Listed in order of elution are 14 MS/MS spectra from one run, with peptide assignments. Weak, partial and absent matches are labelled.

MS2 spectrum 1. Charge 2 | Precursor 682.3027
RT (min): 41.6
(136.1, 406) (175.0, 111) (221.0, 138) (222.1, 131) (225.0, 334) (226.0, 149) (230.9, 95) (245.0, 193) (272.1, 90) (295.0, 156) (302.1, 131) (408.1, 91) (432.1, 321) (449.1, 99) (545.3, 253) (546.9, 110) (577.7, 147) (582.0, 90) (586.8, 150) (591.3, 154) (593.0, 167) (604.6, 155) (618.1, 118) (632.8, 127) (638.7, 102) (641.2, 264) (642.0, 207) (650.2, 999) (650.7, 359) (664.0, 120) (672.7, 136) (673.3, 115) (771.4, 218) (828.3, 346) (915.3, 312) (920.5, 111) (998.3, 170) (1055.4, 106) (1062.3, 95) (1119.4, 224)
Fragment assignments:
- y1, 175.0
- y3, 432.1
- y4, 545.3
- y6, 771.4
- y7, 828.3
- y8, 915.3
- y9, 1062.3
- y10, 1119.4
- b2, 245.0
- b3, 302.1
- b4, 449.1
- b6, 593.0
- precursor-H2O++, 673.3
Matches: {"M[Oxidation]PGM[Oxidation]SGPELQER": "99%"}
Share of listed intensity explained: 33% | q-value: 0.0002 | Protein: Response regulator transcription factor (H16_A1372, Q0KBW3)

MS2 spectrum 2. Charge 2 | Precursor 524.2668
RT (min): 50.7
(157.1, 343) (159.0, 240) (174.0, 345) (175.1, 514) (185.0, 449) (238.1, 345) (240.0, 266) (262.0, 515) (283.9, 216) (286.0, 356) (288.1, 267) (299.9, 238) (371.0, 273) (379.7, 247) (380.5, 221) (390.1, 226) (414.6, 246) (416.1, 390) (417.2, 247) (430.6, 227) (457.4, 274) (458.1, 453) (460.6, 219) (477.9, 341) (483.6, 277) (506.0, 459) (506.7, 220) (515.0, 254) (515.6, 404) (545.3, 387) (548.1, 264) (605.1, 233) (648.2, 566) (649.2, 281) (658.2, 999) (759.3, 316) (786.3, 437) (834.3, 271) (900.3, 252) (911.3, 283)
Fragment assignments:
- y1, 175.1
- y2, 288.1
- y3, 416.1
- y4, 545.3
- y5, 658.2
- y6, 786.3
- y7, 900.3
- b2, 262.0
- b3, 390.1
- y1-H2O, 157.1
- precursor-H2O++, 515.6
Matches: {"M[Oxidation]NQLEQLR": "99%"}
Share of listed intensity explained: 35% | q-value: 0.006 | Protein: Transaldolase (tal, Q0K979)

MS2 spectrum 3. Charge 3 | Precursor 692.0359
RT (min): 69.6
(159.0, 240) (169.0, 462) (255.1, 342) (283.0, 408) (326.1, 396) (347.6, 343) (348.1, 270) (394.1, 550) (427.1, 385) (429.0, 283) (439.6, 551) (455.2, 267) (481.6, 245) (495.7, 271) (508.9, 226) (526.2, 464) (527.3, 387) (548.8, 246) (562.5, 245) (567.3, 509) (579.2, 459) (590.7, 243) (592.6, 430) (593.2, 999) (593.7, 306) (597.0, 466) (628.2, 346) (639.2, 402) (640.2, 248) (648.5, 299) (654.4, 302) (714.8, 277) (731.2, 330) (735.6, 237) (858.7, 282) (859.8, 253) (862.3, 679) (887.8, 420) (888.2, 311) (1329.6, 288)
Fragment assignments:
- y4, 429.0
- y5, 526.2
- y6, 597.0
- y7++, 347.6
- y9, 862.3
- y10++, 495.7
- y14++, 714.8
- y19++, 887.8
- y6-H2O, 579.2
- b4-H2O, 283.0
- b6-H2O, 427.1
- b9-H2O, 628.2
- b20++ or y18++, 858.7
Matches: {"AGATGSGGSPLDLKPAPAPANKP": "90%"}
Share of listed intensity explained: 35% | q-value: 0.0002 | Protein: Lipopolysaccharide export system protein LptA (lptA, Q0KEN2)

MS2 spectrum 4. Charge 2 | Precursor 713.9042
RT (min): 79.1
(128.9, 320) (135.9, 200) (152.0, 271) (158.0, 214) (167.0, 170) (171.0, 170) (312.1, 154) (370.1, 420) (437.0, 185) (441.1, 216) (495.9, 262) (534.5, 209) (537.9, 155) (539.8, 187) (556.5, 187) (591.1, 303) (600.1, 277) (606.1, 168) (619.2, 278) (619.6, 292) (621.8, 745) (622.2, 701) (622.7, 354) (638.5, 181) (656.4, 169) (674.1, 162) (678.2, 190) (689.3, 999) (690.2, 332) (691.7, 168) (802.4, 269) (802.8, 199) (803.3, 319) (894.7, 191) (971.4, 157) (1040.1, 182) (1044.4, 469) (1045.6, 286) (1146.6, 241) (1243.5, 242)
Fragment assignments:
- y7, 689.3
- y8, 802.4
- y9++, 437.0
- y11, 1044.4
- y13++, 621.8
- y1-NH3, 158.0
- y6-H2O, 600.1
- b2-H2O, 167.0
- y7 M+1, 690.2
- y11 M+1, 1045.6
Matches: {"LAPTGNALATATAVR": "90%"}
Share of listed intensity explained: 35% | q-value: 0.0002 | Protein: Efflux pump membrane transporter (acrB7b, Q0K5D5)

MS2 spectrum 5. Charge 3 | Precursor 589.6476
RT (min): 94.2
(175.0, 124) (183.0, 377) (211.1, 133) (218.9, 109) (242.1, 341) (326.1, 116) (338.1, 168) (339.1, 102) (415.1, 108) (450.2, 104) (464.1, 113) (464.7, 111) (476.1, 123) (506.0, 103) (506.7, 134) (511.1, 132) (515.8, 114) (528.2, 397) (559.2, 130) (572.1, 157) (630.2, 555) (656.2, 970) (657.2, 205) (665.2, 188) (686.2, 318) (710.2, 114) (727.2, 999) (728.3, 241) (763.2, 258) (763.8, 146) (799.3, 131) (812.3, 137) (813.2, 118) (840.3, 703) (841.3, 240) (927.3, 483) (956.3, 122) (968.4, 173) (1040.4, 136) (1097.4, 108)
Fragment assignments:
- y1, 175.0
- y6, 656.2
- y9, 927.3
- y9++, 464.1
- y11, 1097.4
- b9, 840.3
- y7-NH3 or b8-NH3, 710.2
- b8 or y7, 727.2
- y10 or b11, 1040.4
- y6 M+1, 657.2
- b9 M+1, 841.3
Matches: {"GEEAVAIGLAEAVVPADR": "80%"}

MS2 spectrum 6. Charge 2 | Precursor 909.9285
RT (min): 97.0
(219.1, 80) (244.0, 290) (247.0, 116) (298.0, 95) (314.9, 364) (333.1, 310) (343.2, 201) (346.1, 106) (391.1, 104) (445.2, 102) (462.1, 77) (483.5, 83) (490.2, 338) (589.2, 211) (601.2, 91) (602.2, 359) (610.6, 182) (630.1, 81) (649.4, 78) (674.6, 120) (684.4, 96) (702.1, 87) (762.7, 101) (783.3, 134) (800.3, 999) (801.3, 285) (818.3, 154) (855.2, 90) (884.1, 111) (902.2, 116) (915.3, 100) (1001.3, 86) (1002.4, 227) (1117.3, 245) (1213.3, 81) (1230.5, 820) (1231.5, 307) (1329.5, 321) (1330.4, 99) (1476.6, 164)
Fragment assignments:
- y3, 333.1
- y6, 602.2
- y8, 800.3
- y9, 915.3
- y10, 1002.4
- y11, 1117.3
- y12, 1230.5
- y13, 1329.5
- y14, 1476.6
- b3, 244.0
- b4, 343.2
- b5, 490.2
- b6, 589.2
- y8-NH3, 783.3
- b7-H2O, 684.4
- b10-H2O, 1001.3
- a5, 462.1
- y8 M+1, 801.3
- y12 M+1, 1231.5
- y13 M+1, 1330.4
Matches: {"AGDVFVLDSDPTPGDGTR": "99%"}
Share of listed intensity explained: 71% | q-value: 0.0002 | Protein: Pyruvate kinase (pyk2, Q0K5R1)

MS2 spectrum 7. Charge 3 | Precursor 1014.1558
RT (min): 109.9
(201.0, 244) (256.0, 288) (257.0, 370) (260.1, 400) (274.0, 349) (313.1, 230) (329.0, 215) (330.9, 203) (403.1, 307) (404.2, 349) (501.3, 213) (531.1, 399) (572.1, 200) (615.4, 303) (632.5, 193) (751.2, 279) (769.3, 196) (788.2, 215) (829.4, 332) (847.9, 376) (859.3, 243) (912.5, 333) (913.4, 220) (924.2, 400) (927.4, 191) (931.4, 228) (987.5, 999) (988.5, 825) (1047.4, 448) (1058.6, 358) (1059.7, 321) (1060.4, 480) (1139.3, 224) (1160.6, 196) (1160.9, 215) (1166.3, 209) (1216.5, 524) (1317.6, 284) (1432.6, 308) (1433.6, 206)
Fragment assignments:
- y2, 260.1
- y5, 501.3
- y8, 829.4
- y10, 987.5
- y11, 1058.6
- y13, 1216.5
- y14, 1317.6
- y15, 1432.6
- b3, 274.0
- b4, 403.1
- b5, 531.1
- b7, 788.2
- b8, 859.3
- b13++, 769.3
- b3-H2O, 256.0
- b16++ or y9-H2O, 912.5
- y15 M+1, 1433.6
Matches: {"DSAEQQEAM[Oxidation]QKFQADTGTAGTTNLGALLK": "99%"}
Share of listed intensity explained: 46% | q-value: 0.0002 | Protein: 30S ribosomal protein S1 (rpsA, Q0KDH6)

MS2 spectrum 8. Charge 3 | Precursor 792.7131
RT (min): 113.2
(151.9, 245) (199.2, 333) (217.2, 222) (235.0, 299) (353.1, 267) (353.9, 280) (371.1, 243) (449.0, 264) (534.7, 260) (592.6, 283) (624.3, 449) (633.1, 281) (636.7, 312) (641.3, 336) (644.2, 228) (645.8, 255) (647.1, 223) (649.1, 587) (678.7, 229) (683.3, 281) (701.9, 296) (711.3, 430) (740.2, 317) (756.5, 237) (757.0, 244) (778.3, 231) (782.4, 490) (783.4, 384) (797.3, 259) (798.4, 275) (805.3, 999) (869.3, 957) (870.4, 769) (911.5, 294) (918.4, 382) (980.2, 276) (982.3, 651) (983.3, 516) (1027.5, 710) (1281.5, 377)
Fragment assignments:
- y5, 711.3
- y6, 782.4
- y7, 869.3
- y8, 982.3
- b2, 235.0
- b7, 797.3
- b8, 911.5
- b12, 1281.5
- b12++, 641.3
- b15++, 798.4
- b2-H2O, 217.2
- y8 M+1, 983.3
Matches: {"YAGKDYVNPGSEILSAEM[Oxidation]M[Oxidation]LR": "90%"}
Share of listed intensity explained: 34% | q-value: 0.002 | Protein: Isocitrate dehydrogenase [NADP] (icd1, Q0K790)

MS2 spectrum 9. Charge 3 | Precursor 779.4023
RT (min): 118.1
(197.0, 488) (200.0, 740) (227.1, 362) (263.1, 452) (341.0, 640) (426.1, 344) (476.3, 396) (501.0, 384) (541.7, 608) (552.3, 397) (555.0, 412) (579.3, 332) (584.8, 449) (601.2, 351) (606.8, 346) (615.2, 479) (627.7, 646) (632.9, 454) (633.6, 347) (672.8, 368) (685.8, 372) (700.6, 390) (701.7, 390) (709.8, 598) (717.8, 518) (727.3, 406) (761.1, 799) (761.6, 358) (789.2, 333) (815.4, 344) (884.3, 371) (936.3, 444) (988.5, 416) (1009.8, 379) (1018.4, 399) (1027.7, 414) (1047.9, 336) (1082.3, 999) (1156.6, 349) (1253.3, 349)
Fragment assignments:
- y10, 1082.3
- y12, 1253.3
- b2, 227.1
- b3, 341.0
- b5, 555.0
- y2-H2O, 200.0
- b13++ or y12++, 627.7
Matches: {"IINITSVVGSVGNPGQM[Oxidation]NYSAAK": "60%"}

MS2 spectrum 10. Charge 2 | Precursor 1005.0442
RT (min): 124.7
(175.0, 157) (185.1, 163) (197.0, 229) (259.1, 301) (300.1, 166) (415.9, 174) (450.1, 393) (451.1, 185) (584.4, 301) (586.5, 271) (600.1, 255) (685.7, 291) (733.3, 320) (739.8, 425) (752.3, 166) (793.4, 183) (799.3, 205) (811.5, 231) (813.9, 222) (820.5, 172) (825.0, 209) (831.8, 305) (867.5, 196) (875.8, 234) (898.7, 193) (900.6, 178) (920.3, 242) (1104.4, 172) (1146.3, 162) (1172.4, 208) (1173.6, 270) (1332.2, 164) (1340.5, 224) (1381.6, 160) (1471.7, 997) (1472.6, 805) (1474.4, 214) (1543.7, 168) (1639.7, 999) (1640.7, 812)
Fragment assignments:
- y1, 175.0
- y3, 415.9
- y5, 600.1
- y10, 1172.4
- y13, 1471.7
- y15, 1639.7
- y15++, 820.5
- y17++, 920.3
- y15-H2O++, 811.5
- b5-NH3, 450.1
- b12-H2O, 1173.6
- a14, 1381.6
- y13 M+1, 1472.6
- y15 M+1, 1640.7
Matches: {"IGAQPAPTTPEQFAALIQR": "90%"}
Share of listed intensity explained: 50% | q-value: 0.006 | Protein: Probable extra-cytoplasmic solute receptor (H16_A2772, Q0K820)

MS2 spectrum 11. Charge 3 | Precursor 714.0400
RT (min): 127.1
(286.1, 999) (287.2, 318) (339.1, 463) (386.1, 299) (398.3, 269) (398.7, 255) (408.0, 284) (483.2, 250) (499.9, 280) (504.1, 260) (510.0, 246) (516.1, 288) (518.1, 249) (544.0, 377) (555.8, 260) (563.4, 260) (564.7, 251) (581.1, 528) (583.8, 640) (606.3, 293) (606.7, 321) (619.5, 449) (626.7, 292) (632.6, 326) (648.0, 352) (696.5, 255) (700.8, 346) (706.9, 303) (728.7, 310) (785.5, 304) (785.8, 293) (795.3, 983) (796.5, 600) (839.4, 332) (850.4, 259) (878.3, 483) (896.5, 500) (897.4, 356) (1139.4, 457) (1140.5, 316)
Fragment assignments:
- y7, 795.3
- y7++, 398.3
- y8, 896.5
- y10, 1139.4
- y11++, 626.7
- y12++, 700.8
- y13++, 728.7
- y14++, 785.5
- y15++, 850.4
- y16++, 878.3
- b3, 286.1
- y7 M+1, 796.5
- y8 M+1, 897.4
- y10 M+1, 1140.5
Matches: {"GDLVGELGFIDQTPHSLSVR": "99%"}
Share of listed intensity explained: 43% | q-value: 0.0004 | Protein: Cyclic nucleotide-binding domain-containing protein (hoxI, Q79IN9)

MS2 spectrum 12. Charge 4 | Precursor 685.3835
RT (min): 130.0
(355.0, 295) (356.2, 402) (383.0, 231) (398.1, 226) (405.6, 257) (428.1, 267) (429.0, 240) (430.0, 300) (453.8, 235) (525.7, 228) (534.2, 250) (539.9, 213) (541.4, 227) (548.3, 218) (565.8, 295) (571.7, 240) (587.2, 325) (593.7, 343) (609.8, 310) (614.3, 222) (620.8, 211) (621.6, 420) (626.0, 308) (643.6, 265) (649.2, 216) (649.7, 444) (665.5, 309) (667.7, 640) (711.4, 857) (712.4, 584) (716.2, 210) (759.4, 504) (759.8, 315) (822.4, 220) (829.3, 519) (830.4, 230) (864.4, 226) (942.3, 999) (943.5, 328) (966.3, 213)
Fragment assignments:
- y6, 614.3
- y7, 711.4
- y19+++, 667.7
- b9, 966.3
- b14++, 759.4
- b16++, 864.4
- y8-NH3, 822.4
Matches: {"DARPADLVQPGHIFPLTAQPGGVLIR": "90%"}
Share of listed intensity explained: 22% | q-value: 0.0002

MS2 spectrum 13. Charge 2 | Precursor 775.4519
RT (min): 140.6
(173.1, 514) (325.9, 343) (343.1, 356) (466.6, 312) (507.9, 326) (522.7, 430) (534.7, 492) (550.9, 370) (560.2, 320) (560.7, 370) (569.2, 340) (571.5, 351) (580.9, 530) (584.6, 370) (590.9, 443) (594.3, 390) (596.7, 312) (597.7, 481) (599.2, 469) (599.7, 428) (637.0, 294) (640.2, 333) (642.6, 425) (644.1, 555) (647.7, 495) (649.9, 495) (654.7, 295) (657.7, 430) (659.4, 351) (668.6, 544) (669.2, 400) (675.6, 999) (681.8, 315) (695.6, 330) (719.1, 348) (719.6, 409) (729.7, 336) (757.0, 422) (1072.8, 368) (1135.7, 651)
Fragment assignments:
- y3, 343.1
- y5, 569.2
- y6, 640.2
- y11, 1135.7
- y13++, 654.7
Matches: {"ELTAPLDVAALLPAR": "90%"}
Share of listed intensity explained: 12% | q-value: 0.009 | Protein: carbonic anhydrase (caa, Q0JYI9)

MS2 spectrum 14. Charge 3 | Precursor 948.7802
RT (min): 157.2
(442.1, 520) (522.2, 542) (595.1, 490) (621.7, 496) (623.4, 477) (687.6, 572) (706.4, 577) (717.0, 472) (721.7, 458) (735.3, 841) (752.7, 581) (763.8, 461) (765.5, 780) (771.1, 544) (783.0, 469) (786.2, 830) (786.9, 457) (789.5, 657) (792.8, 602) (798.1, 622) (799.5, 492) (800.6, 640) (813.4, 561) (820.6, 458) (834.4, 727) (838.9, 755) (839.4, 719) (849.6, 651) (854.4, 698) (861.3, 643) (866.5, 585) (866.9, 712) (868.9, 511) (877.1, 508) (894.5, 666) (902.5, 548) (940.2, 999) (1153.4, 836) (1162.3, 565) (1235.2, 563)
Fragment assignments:
- b6, 623.4
- y5 or b5, 522.2
- y22++ or b22++, 1162.3
Matches: {"GFGFITPDEGGNDLFAHFSAIEGNGFK": "60%"}

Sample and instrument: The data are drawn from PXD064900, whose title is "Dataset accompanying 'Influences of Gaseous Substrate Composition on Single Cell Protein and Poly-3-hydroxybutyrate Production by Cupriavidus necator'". The sample was obtained from Cupriavidus necator H16. Experimental condition: strain: H16 (ATCC 17699); material: cell pellet; medium: defined minimal medium DSM 55 modified. Proteolysis was carried out with trypsin. Run on Orbitrap Fusion Lumos. Low-resolution MS/MS; allow 0.5 m/z on fragment masses.